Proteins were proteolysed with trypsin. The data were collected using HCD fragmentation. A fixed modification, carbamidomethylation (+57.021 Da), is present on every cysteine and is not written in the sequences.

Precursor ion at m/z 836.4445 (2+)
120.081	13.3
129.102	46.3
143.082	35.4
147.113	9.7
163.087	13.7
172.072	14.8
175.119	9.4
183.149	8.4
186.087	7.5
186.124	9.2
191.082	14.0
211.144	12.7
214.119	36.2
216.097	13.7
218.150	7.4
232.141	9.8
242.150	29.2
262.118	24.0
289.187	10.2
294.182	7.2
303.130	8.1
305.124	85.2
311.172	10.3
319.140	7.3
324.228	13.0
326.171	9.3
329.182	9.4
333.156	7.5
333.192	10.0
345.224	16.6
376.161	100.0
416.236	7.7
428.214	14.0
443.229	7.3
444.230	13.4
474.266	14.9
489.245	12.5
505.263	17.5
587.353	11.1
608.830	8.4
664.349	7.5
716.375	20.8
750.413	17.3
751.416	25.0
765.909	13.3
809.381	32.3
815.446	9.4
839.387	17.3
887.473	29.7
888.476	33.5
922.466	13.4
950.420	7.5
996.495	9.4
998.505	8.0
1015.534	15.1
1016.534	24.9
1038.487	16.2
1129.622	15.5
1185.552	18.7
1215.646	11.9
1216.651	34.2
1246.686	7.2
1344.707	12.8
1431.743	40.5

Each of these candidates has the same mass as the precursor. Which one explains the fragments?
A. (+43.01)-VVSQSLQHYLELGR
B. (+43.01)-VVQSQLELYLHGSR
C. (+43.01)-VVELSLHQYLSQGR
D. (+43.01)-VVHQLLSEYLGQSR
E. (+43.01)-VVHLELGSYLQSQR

The answer is (+43.01)-VVSQSLQHYLELGR, option A. Compare the matched b and y ions: 13 for A, 5 for B, 4 for C, 3 for D and 3 for E.

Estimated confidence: 99%
Annotation: {"b1": 143.082, "y1": 175.119, "y2": 232.141, "b2": 242.150, "internal SQS": 303.130, "b3-H2O": 311.172, "b3": 329.182, "y3": 345.224, "y4": 474.266, "y5": 587.353, "y6": 750.413, "y7": 887.473, "y7 13C": 888.476, "b8": 922.466, "y8-NH3": 998.505, "y8": 1015.534, "y10": 1215.646}